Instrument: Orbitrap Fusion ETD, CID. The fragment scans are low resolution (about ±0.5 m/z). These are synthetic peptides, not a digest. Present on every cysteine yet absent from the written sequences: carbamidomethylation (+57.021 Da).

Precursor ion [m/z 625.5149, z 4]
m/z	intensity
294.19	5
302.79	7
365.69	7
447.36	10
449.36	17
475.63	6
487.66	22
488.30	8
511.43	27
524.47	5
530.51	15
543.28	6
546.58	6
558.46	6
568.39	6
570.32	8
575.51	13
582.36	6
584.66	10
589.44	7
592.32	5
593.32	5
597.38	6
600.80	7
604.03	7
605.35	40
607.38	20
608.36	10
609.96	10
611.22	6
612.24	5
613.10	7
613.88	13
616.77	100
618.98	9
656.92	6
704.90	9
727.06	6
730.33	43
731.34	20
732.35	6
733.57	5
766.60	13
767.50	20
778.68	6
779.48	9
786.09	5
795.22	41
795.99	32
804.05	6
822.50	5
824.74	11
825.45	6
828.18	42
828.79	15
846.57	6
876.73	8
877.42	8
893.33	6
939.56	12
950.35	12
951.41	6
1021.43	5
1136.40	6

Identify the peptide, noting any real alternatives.
QATSPHWSTHTEDAGYCM(ox)EFK
P(correct): 99%
Lower-ranked matches: n/a

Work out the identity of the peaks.
y2 +FK	294.19
y4 +M(ox)E	570.32
y5 +C	730.33
y5++	365.69
y6 +Y	893.33
y6++	447.36
y7 +G	950.35
y8 +A	1021.43
y9 +D	1136.40
y14++	846.57
y15++ +W	939.56
y17+++ +PH	704.90
y19+++ +TS	767.50
b15++	804.05
b6-NH3	605.35
b8-H2O	877.42
b14-H2O++	766.60
y8++ or b14-H2O+++	511.43
b15-H2O++ or b15-NH3++	795.22
y5 isotope	731.34
y7 isotope	951.41